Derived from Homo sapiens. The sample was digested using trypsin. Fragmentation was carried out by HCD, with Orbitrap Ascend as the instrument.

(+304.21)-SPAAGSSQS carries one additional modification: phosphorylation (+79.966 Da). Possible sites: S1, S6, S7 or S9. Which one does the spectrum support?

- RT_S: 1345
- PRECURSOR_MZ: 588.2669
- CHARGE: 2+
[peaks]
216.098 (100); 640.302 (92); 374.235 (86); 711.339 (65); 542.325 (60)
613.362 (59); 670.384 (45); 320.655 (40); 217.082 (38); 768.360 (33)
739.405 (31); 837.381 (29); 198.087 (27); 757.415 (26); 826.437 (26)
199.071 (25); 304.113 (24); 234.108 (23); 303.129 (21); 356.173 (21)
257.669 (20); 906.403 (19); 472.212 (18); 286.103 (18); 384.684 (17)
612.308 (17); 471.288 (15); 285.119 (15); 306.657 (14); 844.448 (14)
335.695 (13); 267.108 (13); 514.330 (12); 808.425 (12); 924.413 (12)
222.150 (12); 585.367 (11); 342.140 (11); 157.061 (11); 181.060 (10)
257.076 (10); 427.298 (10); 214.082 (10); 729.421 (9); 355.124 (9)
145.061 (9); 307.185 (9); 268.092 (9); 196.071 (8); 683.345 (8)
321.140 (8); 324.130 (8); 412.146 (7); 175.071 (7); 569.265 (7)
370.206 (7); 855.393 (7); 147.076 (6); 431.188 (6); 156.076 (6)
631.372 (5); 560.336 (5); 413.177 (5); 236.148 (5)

site: S1 | peptide: (+304.21)-S(+79.97)PAAGSSQS. Localization to S1 is in line with b3 at 640.302, b4 at 711.339 and b5 at 768.360; localization to S6 is not. Evidence: b3 at 640.302, b4 at 711.339 and b5 at 768.360. Fits S1. Does not fit S7. Supporting ion data: b3 at 640.302, b4 at 711.339 and b5 at 768.360. Fit: S1, not S9.

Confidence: secure, 99%
Assignments: 234.11: y2, 321.14: y3, 472.21: b1, 569.27: b2, 640.30: b3, 711.34: b4, 768.36: b5, 855.39: b6, 216.10: y2-H2O, 217.08: y2-NH3, 303.13: y3-H2O, 304.11: y3-NH3, 471.29: b2-H3PO4, 542.33: b3-H3PO4, 613.36: b4-H3PO4, 670.38: b5-H3PO4, 757.42: b6-H3PO4, 837.38: b6-H2O, 844.45: b7-H3PO4, 924.41: b7-H2O, 612.31: a3, 683.35: a4, 145.06: internal GS, 147.08: internal SS-CO, 157.06: internal SS-H2O, 175.07: internal SS